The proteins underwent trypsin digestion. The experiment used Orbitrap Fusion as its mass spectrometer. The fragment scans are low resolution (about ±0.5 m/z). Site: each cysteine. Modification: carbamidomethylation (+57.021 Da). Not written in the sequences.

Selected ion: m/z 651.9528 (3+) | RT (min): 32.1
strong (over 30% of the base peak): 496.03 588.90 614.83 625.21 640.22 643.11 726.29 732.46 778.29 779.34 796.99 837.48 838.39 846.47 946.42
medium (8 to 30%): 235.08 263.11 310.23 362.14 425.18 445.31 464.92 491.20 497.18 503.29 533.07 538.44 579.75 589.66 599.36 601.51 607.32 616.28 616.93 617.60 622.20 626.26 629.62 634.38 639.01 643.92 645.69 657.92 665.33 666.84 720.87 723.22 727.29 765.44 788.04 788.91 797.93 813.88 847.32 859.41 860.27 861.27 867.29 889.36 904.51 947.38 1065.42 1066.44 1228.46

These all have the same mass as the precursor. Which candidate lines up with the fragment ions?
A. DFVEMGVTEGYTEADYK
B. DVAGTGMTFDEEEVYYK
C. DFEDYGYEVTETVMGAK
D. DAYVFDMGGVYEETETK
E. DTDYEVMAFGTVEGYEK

A = DFVEMGVTEGYTEADYK. The counts of b and y ions that match are 21 for A, 2 for B, 5 for C, 2 for D and 5 for E.

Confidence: 99%
Assignments: 235.08 -> a2, 263.11 -> b2, 310.23 -> y2, 362.14 -> b3, 425.18 -> y3, 445.31 -> y7++, 491.20 -> b4, 496.03 -> y4 or b9-H2O++, 538.44 -> y9++, 588.90 -> y10++, 614.83 -> b11++, 622.20 -> b5, 625.21 -> y5, 657.92 -> y12-H2O++, 665.33 -> b12++, 666.84 -> y12++, 720.87 -> b13-H2O++, 726.29 -> y6, 727.29 -> y6 13C, 732.46 -> y13++, 765.44 -> b14++, 778.29 -> b7, 779.34 -> b7 13C, 796.99 -> y14++, 813.88 -> b15-H2O++, 837.48 -> y15-H2O++, 846.47 -> y15++, 889.36 -> y7, 904.51 -> b16++, 946.42 -> y8, 947.38 -> y8 13C, 1065.42 -> b10, 1228.46 -> b11